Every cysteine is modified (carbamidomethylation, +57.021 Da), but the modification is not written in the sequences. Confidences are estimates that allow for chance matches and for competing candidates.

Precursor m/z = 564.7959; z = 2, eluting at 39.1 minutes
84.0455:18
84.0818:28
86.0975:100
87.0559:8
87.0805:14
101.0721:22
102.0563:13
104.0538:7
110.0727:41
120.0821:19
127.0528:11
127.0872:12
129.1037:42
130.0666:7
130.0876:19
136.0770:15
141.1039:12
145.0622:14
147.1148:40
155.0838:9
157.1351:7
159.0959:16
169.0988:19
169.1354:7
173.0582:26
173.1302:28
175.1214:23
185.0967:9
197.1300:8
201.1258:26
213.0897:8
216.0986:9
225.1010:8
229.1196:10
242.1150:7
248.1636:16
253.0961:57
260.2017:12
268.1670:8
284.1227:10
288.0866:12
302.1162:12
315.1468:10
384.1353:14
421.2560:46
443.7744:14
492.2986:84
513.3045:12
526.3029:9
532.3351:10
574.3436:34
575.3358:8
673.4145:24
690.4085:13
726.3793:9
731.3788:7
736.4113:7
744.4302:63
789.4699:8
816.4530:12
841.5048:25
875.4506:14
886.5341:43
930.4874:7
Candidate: GDDPAVWQLK
Certainty: confident, 99%
Modified residues: none
Theoretical neutral mass: 1127.5611 Da
Bonds covered: 6 of 9
Species: Homo sapiens
Observed mass: 1127.577 Da
Order not shown by the fragments: G1-D2, P4-A5, W7-Q8
Ion assignments: [(84.0455, "immonium Q-17"), (84.0818, "immonium K-17"), (86.0975, "immonium L/I"), (101.0721, "immonium Q"), (129.1037, "y1-18"), (130.0876, "y1-17"), (145.0622, "a2"), (147.1148, "y1"), (159.0959, "immonium W"), (173.0582, "b2"), (260.2017, "y2"), (268.1670, "int PAV"), (288.0866, "b3"), (421.2560, "y7^2"), (574.3436, "y4"), (673.4145, "y5"), (841.5048, "y7")]

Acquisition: The material is from Homo sapiens. Recorded for this sample: strain: HK-2; material: cells. The peptides result from digestion with trypsin. Instrument: Q Exactive (fragmentation by HCD).